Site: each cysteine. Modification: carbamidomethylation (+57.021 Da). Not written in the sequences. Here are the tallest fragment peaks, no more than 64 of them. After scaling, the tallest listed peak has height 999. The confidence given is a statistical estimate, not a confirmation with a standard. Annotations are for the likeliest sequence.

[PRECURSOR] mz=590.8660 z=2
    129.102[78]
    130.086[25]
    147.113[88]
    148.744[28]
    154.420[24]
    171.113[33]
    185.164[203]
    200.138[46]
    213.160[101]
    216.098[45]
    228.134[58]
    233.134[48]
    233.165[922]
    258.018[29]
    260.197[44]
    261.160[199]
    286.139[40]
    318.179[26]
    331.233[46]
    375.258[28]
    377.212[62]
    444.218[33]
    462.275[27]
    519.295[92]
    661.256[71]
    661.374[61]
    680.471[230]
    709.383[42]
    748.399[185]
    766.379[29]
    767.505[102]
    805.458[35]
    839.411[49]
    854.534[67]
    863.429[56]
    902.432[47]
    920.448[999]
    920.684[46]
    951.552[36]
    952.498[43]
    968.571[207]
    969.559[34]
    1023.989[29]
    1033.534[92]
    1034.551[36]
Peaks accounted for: 129.10: y1-H2O, 130.09: y1-NH3, 147.11: y1, 185.16: a2, 213.16: b2, 260.20: y2, 680.47: y6, 767.51: y7, 854.53: y8, 951.55: y9-NH3, 968.57: y9
Sequence: VLNSSPPLIIK [0.99]
Modified residues: none
Molecular formula: C55H97N13O15
Cleavages seen: 6 of 10
Protein match: Nucleoporin NDC1 (Ndc1, A0A8C2N207)
Residues: 421-431
Measured neutral mass: 1179.717 Da
Stretches of unproven order: V1-L2, P6-I9
Likely also present: FLGDSAAGMAIK/2 at m/z 590.80, with 261.16: b2, 318.18: b3, 331.23: y3, 462.28: y4, 519.30: y5, 661.37: y7, 748.40: y8, 863.43: y9, 920.45: y10, 1033.53: y11

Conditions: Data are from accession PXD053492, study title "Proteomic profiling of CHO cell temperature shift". organism=Cricetulus griseus. Sample conditions: strain: CHO-K1 (monoclonal antibody producing); material: cells; medium: SFM-II; treatment: temperature shift to 31 °C. The protease used was trypsin. Instrument and fragmentation method: Orbitrap Eclipse, HCD.